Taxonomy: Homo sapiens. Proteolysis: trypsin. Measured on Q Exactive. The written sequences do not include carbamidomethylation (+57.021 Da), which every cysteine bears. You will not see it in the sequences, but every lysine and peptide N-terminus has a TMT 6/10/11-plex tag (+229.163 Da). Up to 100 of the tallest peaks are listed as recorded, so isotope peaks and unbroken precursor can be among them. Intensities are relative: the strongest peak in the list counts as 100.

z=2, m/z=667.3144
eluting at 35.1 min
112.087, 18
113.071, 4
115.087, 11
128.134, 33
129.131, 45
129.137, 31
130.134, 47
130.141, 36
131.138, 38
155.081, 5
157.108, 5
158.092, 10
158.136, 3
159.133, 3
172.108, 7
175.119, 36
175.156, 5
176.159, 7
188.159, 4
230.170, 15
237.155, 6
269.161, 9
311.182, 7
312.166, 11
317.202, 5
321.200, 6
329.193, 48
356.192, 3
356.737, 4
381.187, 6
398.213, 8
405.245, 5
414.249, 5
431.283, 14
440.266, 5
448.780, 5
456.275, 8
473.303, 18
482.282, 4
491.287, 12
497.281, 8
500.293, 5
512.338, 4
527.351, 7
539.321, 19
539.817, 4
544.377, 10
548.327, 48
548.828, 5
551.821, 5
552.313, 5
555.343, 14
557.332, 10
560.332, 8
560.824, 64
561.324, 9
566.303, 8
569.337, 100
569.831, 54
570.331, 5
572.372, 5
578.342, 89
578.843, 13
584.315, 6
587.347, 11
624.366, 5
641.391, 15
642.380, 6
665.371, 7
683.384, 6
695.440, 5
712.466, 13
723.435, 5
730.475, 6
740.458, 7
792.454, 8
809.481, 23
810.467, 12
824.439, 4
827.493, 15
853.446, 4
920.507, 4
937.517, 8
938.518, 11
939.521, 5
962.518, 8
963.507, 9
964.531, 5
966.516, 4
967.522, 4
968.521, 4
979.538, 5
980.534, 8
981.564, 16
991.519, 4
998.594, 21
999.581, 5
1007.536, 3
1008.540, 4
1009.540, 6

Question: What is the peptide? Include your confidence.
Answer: SRVS[+79.9663]VS[+79.9663]PGR
How sure: high
Runners-up: none close

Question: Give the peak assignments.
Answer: imm R-NH3 at 112.087, reporter ion at 128.134, reporter ion at 129.131, reporter ion at 129.137, reporter ion at 130.134, reporter ion at 130.141, reporter ion at 131.138, y1-H2O at 157.108, y1-NH3 at 158.092, y1 at 175.119, intact tag at 230.170, y3-H2O at 311.182, y3-NH3 at 312.166, b1 at 317.202, b4-H3PO4^2+ at 321.200, y3 at 329.193, y4-H3PO4 at 398.213, b2-NH3 at 456.275, b2 at 473.303, y5-H3PO4 at 497.281, a3 at 544.377, b3-NH3 at 555.343, b3 at 572.372, b4-H3PO4 at 641.391, b5-H3PO4 at 740.458